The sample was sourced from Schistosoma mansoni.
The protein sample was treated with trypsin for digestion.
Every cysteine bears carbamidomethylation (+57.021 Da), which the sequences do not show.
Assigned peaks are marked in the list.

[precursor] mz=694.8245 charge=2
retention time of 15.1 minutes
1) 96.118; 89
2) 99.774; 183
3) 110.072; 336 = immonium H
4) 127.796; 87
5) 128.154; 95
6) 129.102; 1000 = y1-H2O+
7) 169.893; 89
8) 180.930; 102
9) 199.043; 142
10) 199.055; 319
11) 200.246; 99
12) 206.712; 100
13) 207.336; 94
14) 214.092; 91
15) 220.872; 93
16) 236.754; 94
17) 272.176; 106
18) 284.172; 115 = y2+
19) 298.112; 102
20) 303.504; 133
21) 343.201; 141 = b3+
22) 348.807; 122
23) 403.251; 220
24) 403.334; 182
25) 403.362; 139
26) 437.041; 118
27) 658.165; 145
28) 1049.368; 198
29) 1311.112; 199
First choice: KVDNM[+15.9949]NLCNHK - 0.60
Neutral mass: 1387.634 Da